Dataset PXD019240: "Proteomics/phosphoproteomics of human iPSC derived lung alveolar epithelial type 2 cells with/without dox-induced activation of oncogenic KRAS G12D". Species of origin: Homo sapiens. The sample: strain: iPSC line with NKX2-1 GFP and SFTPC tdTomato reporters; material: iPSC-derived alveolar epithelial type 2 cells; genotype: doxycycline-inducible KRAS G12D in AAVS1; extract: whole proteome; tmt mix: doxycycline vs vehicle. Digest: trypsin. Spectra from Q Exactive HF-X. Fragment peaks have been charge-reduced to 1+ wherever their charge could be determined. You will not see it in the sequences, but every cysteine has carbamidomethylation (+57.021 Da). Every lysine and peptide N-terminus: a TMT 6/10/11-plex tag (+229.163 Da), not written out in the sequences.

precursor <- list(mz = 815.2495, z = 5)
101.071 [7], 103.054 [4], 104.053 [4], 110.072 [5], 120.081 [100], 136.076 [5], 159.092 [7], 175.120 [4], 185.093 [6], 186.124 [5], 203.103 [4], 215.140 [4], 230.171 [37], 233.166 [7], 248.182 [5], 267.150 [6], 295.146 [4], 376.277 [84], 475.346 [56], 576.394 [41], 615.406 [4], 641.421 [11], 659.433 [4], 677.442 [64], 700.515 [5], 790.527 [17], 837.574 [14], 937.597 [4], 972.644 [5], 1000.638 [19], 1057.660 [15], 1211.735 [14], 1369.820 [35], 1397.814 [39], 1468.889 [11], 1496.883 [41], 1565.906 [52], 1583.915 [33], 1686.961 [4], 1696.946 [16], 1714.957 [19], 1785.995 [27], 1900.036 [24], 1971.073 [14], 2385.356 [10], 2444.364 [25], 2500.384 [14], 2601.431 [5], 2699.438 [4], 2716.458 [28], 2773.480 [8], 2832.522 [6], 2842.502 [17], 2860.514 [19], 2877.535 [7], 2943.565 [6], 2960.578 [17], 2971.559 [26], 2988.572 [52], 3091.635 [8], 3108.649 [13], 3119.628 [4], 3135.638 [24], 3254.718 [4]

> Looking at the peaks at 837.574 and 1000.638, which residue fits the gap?
gap=163.064; residue=tyrosine (Y); residue mass=163.063

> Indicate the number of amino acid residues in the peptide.
Its length is 29 residues.

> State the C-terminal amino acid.
Lysine (K).

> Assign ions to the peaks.
376.28 is y1, 475.35 is y2, 576.39 is y3, 677.44 is y4, 790.53 is y5, 937.60 is y6, 700.52 is b2, 837.57 is b3, 1000.64 is b4, 1057.66 is b5, 1211.74 is b7, 1397.81 is b8, 1496.88 is b9, 1583.92 is b10, 1714.96 is b11, 1786.00 is b12, 1900.04 is b13, 1971.07 is b14, 2385.36 is b16, 2500.38 is b17, 2601.43 is b18, 2716.46 is b19, 2773.48 is b20, 2860.51 is b21, 2988.57 is b22, 3135.64 is b23, 659.43 is y4-H2O, 1565.91 is b10-H2O, 1696.95 is b11-H2O, 2699.44 is b19-NH3, 2842.50 is b21-H2O, 2971.56 is b22-NH3, 972.64 is a4, 1369.82 is a8, 1468.89 is a9, 1686.96 is a11, 2832.52 is a21, 2960.58 is a22, 185.09 is internal-TT-H2O, 203.10 is internal-TT, 215.14 is internal-IT, 267.15 is internal-FF-CO, 295.15 is internal-FF, 101.07 is immonium Q, 104.05 is immonium M, 110.07 is immonium H, 120.08 is immonium F, 136.08 is immonium Y, 159.09 is immonium W, 230.17 is cleaved tag

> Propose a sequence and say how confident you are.
LKHYGPGWVSMANAGKDTN(+0.98)GSQFFITTVK (fairly high, 90%)

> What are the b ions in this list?
b2, b3, b4, b5, b7, b8, b9, b10, b11, b12, b13, b14, b16, b17, b18, b19, b20, b21, b22 and b23.

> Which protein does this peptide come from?
Peptidyl-prolyl cis-trans isomerase B (PPIB, P23284), residues 130 to 158.